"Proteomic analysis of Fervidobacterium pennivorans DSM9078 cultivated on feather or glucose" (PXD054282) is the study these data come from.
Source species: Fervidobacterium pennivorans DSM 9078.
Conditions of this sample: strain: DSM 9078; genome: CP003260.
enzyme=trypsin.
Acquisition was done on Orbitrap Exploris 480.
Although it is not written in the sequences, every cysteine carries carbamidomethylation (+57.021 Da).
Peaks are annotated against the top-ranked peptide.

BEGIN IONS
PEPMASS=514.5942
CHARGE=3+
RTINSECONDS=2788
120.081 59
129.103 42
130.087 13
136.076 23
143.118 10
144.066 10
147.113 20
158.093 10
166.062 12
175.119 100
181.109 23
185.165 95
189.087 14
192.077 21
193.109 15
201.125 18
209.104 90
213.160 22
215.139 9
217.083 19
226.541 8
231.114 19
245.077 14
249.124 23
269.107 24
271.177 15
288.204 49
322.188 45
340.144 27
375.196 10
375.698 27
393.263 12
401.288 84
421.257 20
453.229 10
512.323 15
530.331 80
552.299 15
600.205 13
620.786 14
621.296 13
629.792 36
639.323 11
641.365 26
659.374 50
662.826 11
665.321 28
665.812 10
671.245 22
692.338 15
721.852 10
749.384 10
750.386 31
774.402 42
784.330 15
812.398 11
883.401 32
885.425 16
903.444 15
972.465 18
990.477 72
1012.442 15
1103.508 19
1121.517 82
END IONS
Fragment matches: y1 +R (175.119) | y2 +I (288.204) | y3 +L (401.288) | y4 +E (530.331) | y5 +E (659.374) | y6 +D (774.402) | y7 +E (903.444) | y8 +S (990.477) | y9 +M (1121.517) | y10^2+ +H (629.792) | y12^2+ +LA (721.852) | b2 +VL (213.160) | b4 +AH (421.257) | b5 +M (552.299) | b8 +SED (883.401) | b9 +E (1012.442) | y1-17 (158.093) | y2-17 (271.177) | y4-18 (512.323) | y5-18 (641.365) | y7-18 (885.425) | y8-18 (972.465) | y9-18 (1103.508) | y10-18^2+ (620.786) | a2 (185.165) | a4 (393.263) | internal AH-28 (181.109) | internal SE-28 (189.087) | internal AH (209.104) | internal SE (217.083) | internal ED (245.077) | internal HM (269.107) | internal LAH (322.188) | internal AHM (340.144) | internal LAHM (453.229)
Peptide call: VLAHMSEDEELIR
Confidence: almost certain, 99%
Modified residues: none | Formula: C65H108N18O23S | Explained intensity: 70% | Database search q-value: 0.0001 | Protein match: DNA polymerase I (polA, H9UAM5) | Residues: 685-697 | Observed mass: 1540.761 Da